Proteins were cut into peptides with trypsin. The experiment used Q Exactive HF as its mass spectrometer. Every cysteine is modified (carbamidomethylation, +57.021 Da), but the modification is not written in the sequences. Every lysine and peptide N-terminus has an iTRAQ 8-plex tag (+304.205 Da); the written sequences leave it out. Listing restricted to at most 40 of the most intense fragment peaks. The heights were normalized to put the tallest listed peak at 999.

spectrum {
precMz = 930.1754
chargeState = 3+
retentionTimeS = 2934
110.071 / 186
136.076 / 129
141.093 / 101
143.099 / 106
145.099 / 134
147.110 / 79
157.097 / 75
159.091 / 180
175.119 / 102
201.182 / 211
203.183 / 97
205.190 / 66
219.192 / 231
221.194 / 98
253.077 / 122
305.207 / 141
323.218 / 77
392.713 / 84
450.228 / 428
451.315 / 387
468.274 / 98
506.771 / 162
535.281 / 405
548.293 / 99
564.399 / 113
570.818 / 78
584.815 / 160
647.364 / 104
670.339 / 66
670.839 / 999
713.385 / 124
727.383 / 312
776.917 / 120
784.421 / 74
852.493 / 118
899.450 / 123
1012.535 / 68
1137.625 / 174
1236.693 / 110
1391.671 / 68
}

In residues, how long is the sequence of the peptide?
Residues: 21.

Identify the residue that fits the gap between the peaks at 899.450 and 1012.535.
The difference is 113.085, which corresponds to leucine or isoleucine (L/I), residue mass 113.084.

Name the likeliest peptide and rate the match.
GGEVHDIGVGDIVVGDICQIK (prob. 99%)

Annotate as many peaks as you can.
451.315 [y1 +K] | 564.399 [y2 +I] | 852.493 [y4 +CQ] | 1137.625 [y7 +GDI] | 1236.693 [y8 +V] | 548.293 [b3 +GGE] | 647.364 [b4 +V] | 784.421 [b5 +H] | 392.713 [b5²⁺] | 899.450 [b6 +D] | 450.228 [b6²⁺] | 1012.535 [b7 +I] | 506.771 [b7²⁺] | 535.281 [b8²⁺ +G] | 584.815 [b9²⁺ +V] | 670.839 [b11²⁺ +GD] | 727.383 [b12²⁺ +I] | 776.917 [b13²⁺ +V] | 157.097 [int(GV)] | 110.071 [Imm-H]

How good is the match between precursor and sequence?
Against the calculated m/z of 930.1756, the error is -0.2 ppm.

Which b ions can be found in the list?
b3, b4, b5, b6, b7, b8, b9, b11, b12 and b13.